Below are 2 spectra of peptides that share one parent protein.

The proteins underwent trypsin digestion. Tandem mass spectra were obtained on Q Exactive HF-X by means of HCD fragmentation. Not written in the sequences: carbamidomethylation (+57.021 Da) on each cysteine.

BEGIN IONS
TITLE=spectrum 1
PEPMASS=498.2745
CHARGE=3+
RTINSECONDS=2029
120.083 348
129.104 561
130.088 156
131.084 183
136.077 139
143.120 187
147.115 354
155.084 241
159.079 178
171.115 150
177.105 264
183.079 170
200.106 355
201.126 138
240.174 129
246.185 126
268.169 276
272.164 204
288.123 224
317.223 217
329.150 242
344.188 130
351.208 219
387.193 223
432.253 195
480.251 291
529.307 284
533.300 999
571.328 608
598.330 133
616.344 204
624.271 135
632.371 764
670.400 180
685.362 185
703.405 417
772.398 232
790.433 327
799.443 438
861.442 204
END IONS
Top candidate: KVSVDSSSAVTDAVK - high, 99%
Assignments: y1 at 147.12, y2 at 246.19, y3 at 317.22, y4 at 432.25, y5 at 533.30, y6 at 632.37, y7 at 703.41, b5 at 529.31, b6 at 616.34, b9 at 861.44, y1-H2O at 129.10, y1-NH3 at 130.09, b6-H2O at 598.33, b7-H2O at 685.36, b8-H2O at 772.40, b8-NH3++ at 387.19, SA-CO internal at 131.08, AV-CO internal at 143.12, SA internal at 159.08, AV internal at 171.12, VT internal at 201.13, AVT internal at 272.16, TDA internal at 288.12

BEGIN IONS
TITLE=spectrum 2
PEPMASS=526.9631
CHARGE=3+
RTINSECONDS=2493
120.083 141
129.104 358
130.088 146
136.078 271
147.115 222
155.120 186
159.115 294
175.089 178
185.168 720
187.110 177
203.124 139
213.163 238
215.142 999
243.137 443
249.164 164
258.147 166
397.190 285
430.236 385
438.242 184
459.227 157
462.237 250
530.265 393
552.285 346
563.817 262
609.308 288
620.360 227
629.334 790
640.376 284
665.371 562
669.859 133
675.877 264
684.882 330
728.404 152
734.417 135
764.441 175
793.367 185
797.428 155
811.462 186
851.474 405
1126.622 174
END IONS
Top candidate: KSQDAVVSVLNYQK - high, 99%
Assignments: y1 at 147.12, y3 at 438.24, y4 at 552.29, y5 at 665.37, y6 at 764.44, y7 at 851.47, b4 at 459.23, b5 at 530.27, b6 at 629.33, b7 at 728.40, y1-H2O at 129.10, y1-NH3 at 130.09, y2-NH3 at 258.15, b8-H2O at 797.43, Y immonium at 136.08

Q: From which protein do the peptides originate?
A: Serine protease (CNY62_05420, A0A1D2LMJ5, Brochothrix thermosphacta).

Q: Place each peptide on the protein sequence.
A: KVSVDSSSAVTDAVK (92-106), KSQDAVVSVLNYQK (107-120).

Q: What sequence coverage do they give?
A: The covered part amounts to 29 of 442 residues (7%).